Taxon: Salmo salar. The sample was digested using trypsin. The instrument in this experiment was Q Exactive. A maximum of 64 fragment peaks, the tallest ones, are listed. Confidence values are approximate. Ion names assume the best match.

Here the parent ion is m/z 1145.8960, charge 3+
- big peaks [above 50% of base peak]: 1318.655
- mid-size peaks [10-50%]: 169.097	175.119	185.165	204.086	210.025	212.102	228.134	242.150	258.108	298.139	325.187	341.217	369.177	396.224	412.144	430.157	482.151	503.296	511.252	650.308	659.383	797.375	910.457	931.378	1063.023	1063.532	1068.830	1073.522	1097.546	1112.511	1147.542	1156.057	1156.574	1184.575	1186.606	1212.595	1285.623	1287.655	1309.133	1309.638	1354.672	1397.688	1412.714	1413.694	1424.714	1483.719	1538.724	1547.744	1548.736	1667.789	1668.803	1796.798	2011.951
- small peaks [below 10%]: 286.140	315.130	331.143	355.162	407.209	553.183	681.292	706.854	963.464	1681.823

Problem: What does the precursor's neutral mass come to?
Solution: That works out to 3434.666 Da: (m/z − 1.00728) × 3.

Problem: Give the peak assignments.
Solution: 169.097 is internal AP; 175.119 is y1; 185.165 is a2; 242.150 is internal LQ; 258.108 is internal QE; 315.130 is internal QEG; 341.217 is b3; 407.209 is y3; 430.157 is internal QEGD; 650.308 is y5; 797.375 is y6; 910.457 is y7; 1063.023 is y17(2+); 1073.522 is y8; 1147.542 is y19-NH3(2+); 1156.057 is y19(2+); 1186.606 is y9; 1212.595 is y20(2+); 1287.655 is y10; 1309.638 is y22-H2O(2+); 1318.655 is y22(2+); 1397.688 is y24(2+); 1413.694 is b26-NH3(2+); 1424.714 is b14; 1483.719 is y26(2+); 1667.789 is y13; 1668.803 is y29(2+); 2011.951 is b19

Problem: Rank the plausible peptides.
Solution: VLQEGDSAPN(deam)IADLSKEENHTLYIFGWMTR [0.85]; else VLQEGDSAPNIADLSKEENHTLYIFGWMTR with an M+1 precursor [0.10]

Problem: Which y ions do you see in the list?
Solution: y1, y3, y5, y6, y7, y8, y9, y10, y13, y17, y19, y20, y22, y24, y26 and y29.

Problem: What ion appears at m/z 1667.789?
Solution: The m/z 1667.789 peak is y13, meaning the last 13 residues (ENHTLYIFGWMTR), charge 1+.

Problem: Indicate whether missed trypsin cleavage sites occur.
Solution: The chain stayed uncut after K16, which makes 1.

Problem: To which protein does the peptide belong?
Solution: Protein LEG1 homolog (LOC106571352, A0A1S3M9N9), residues 274 to 303.